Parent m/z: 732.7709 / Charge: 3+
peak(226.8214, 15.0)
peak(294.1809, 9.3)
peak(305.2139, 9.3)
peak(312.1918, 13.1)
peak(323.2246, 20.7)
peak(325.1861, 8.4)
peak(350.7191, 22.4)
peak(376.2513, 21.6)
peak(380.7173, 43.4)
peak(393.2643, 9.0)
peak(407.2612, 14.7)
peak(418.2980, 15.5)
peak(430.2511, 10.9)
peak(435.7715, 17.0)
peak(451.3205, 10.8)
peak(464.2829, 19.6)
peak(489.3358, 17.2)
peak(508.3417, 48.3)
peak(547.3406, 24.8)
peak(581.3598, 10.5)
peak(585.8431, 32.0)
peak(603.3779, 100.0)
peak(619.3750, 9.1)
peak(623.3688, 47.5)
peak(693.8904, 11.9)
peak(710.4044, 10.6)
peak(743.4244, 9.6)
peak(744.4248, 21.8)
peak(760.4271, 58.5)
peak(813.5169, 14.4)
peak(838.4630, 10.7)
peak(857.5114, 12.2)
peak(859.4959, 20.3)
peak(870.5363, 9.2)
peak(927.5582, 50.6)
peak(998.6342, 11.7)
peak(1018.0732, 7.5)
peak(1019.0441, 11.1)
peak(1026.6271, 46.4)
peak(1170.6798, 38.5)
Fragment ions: y1 (451.3205), y2 (508.3417), y3 (623.3688), y3^2 (312.1918), y4 (760.4271), y4^2 (380.7173), y5 (859.4959), y5^2 (430.2511), y8 (1170.6798), y8^2 (585.8431), b1 (376.2513), b2 (489.3358), b3 (603.3779), b5 (813.5169), b6 (870.5363), b7 (927.5582), b8 (1026.6271), a8 (998.6342), INP internal (325.1861), cleaved tag (305.2139)
Possible identities:
- [TMTpro]-AINPLGGVPTLVHDGK[TMTpro] (very high)
Modifications: a TMTpro tag on the N-terminus and a TMTpro tag on K16 | Elemental formula: C87[13C]14H168N22[15N]4O27 | Calculated monoisotopic mass: 2195.2923 Da | Intensity explained: 68% | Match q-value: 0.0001 | Protein: Maleylacetoacetate isomerase / glutathione S-transferase (maiA, Q6MR10) | Residues: 56-71 | Protein's organism: Bdellovibrio bacteriovorus | Observed mass: 2195.291 Da

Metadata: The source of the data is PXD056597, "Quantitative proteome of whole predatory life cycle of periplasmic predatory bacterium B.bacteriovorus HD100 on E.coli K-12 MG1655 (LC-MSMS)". Derived from Bdellovibrio bacteriovorus HD100. Recorded for this sample: strain: HD100 and K-12 MG1655; material: cell pellet; genotype: wild type; medium: Ca/HEPES buffer. Protein cleavage by trypsin. The instrument used was Orbitrap Fusion Lumos.